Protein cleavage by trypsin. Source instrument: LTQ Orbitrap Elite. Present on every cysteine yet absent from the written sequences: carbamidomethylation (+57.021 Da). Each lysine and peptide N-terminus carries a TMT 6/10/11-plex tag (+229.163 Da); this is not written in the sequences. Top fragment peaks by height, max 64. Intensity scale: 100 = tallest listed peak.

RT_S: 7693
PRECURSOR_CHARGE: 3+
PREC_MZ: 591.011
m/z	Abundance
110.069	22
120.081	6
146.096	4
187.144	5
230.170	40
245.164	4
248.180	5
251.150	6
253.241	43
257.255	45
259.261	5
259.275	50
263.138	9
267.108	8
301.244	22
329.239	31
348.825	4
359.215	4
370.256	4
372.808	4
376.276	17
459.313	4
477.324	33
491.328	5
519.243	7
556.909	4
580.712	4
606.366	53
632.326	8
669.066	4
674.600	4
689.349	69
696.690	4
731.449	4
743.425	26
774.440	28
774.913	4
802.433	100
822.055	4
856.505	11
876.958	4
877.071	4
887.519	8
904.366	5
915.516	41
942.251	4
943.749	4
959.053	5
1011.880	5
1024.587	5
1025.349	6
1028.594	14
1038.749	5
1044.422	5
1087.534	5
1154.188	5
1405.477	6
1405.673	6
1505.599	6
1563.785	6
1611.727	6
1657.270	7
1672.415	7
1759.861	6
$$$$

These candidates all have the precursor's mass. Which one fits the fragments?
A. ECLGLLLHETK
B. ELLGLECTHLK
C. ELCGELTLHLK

A. Matches among the b and y ions: 12 for A, 2 for B and 6 for C.

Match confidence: 99%
Fragment annotation: b5 = 802.433 | b4 = 689.349 | y3 = 606.366 | b6 = 915.516 | whole tag = 230.170 | y2 = 477.324 | a5 = 774.440 | y4 = 743.425 | Imm-H = 110.069 | y1 = 376.276 | b7 = 1028.594 | y5 = 856.505 | b3 = 632.326 | internal-HE = 267.108 | a6 = 887.519 | b2 = 519.243 | internal-LH = 251.150 | y2-H2O = 459.313 | b1 = 359.215